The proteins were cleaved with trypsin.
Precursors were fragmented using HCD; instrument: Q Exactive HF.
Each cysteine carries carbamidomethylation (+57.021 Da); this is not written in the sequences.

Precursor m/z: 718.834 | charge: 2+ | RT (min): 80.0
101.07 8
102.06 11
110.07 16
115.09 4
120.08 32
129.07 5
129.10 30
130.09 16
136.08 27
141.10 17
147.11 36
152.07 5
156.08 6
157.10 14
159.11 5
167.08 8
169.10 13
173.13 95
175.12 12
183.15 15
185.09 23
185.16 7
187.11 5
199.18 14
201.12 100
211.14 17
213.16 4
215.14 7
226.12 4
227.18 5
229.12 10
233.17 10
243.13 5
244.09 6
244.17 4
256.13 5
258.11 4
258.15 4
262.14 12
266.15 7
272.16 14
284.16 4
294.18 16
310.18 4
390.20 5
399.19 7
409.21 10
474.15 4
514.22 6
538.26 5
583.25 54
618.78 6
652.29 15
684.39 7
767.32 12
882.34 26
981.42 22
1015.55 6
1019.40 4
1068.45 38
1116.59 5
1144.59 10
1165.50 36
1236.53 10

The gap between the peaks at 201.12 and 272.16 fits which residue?
The spacing comes out at 71.04. That corresponds to alanine (A), residue mass 71.04.

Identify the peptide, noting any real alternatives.
SIAPSVDDNEFDK (firm)

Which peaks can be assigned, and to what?
102.06 → imm(E)
120.08 → imm(F)
129.10 → y1-H2O
130.09 → y1-NH3
141.10 → int. AP-CO
147.11 → y1
157.10 → int. PS-CO
159.11 → int. SV-CO
167.08 → int. PS-H2O
169.10 → int. AP
173.13 → a2
185.09 → int. PS
187.11 → int. SV
201.12 → b2
244.09 → int. NE
244.17 → a3
256.13 → int. APS
262.14 → y2
266.15 → int. PSV-H2O
272.16 → b3
284.16 → int. PSV
399.19 → int. PSVD
409.21 → y3
474.15 → int. DDNE
538.26 → y4
583.25 → y10(2+)
618.78 → y11(2+)
652.29 → y5
767.32 → y6
882.34 → y7
981.42 → y8
1068.45 → y9
1165.50 → y10
1236.53 → y11

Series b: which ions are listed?
b2 and b3.

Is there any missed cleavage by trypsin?
No, none.

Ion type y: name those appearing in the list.
y1, y2, y3, y4, y5, y6, y7, y8, y9, y10 and y11.